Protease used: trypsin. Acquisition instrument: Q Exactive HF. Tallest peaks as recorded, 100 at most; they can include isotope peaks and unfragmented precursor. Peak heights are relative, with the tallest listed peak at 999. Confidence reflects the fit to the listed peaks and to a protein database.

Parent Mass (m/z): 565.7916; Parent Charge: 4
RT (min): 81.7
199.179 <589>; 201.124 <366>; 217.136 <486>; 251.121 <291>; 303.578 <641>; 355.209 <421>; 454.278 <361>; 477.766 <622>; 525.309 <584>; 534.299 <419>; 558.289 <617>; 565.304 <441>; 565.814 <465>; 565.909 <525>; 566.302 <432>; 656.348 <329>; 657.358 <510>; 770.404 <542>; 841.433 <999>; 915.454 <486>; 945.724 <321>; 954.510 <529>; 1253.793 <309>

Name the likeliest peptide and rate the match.
DSNKLVEEFMLLANMAVAHK (0.99)

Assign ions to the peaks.
y3 (355.209), y4 (454.278), y9(2+) (477.766), y5 (525.309), y10(2+) (534.299), b5 (558.289), y6 (656.348), b6 (657.358), y7 (770.404), y8 (841.433), b8 (915.454), y9 (954.510)

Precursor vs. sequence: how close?
The calculated m/z equals 565.7921; accordingly, the error equals -0.8 ppm.